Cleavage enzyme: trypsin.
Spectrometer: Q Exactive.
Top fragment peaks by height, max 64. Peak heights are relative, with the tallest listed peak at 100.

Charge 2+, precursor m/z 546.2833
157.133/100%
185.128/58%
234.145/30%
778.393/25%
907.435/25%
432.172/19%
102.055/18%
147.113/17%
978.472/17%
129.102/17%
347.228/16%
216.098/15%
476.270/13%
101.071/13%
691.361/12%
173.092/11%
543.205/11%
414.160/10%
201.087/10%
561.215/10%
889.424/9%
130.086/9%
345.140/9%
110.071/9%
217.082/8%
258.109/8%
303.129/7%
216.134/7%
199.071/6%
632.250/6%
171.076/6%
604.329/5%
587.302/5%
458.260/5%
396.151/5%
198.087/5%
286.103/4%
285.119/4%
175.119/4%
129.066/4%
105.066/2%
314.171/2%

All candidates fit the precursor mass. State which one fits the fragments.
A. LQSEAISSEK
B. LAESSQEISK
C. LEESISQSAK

Answer: B

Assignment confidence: 0.99
Ion assignments:
| m/z | ion |
|---|---|
| 157.133 | a2 |
| 185.128 | b2 |
| 234.145 | y2 |
| 778.393 | y7 |
| 907.435 | y8 |
| 432.172 | int ESSQ |
| 102.055 | E immonium |
| 147.113 | y1 |
| 978.472 | y9 |
| 129.102 | y1-H2O |
| 347.228 | y3 |
| 216.098 | int SQ |
| 476.270 | y4 |
| 101.071 | Q immonium |
| 691.361 | y6 |
| 173.092 | int AE-CO |
| 201.087 | int AE |
| 889.424 | y8-H2O |
| 130.086 | y1-NH3 |
| 345.140 | int SQE |
| 217.082 | int ES |
| 258.109 | int QE |
| 303.129 | int SSQ |
| 216.134 | y2-H2O |
| 199.071 | int ES-H2O |
| 604.329 | y5 |
| 587.302 | y5-NH3 |
| 458.260 | y4-H2O |
| 198.087 | int SQ-H2O |
| 285.119 | int SSQ-H2O |
| 314.171 | b3 |